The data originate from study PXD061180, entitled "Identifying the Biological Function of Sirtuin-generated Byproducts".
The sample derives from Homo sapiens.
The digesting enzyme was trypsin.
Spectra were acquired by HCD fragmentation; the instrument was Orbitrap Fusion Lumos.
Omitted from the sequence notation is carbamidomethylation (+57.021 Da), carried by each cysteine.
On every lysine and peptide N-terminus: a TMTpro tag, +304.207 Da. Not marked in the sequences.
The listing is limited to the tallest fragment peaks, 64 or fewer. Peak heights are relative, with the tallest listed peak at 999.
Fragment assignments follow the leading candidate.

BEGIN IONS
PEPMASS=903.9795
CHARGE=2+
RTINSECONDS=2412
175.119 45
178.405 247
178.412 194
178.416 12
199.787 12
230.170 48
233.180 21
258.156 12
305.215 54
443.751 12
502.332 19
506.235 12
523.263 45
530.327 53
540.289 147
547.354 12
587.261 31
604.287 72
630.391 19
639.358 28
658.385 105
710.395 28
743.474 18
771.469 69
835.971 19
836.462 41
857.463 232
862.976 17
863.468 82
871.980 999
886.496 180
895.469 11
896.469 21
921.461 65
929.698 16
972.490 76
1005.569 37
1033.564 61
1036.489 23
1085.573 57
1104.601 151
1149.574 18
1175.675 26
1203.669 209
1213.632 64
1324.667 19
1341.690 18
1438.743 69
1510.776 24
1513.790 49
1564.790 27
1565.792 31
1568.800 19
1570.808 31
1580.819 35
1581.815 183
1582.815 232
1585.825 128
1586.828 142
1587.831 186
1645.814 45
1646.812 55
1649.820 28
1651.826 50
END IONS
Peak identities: y1 +R = 175.119, y5 = 604.287, y8 +FAV = 921.461, y9 +D = 1036.489, y10 +I = 1149.574, b2 +PQ = 530.327, b3 +Q = 658.385, b4 +I = 771.469, b5 +D = 886.496, b6 +F = 1033.564, b7 +A = 1104.601, b8 +V = 1203.669, y2-CH4SO = 258.156, y5-CH4SO = 540.289, y5-NH3 = 587.261, y6-CH4SO = 639.358, y7-CH4SO = 710.395, y8-CH4SO = 857.463, y9-CH4SO = 972.490, y10-CH4SO = 1085.573, y11-CH4SO = 1213.632, y12-CH4SO = 1341.690, a2 = 502.332, a3 = 630.391, a4 = 743.474, a6 = 1005.569, a8 = 1175.675, precursor-CH4SO²⁺ = 871.980, precursor-NH3²⁺ = 895.469, tag ion = 305.215
Proposed peptides:
#1 PQQIDFAVPANM[+15.9949]R	high
Elemental formula: C73[13C]7H128N20[15N]2O23S
Theoretical neutral mass: 1805.9419 Da
Precursor error: +1.4 ppm
Intensity explained: 58%
Bonds covered: 8 of 12
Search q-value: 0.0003
Source protein: Persulfide dioxygenase ETHE1, mitochondrial (ETHE1, O95571)
Residues the ladder does not order: P1-Q2, P9-M12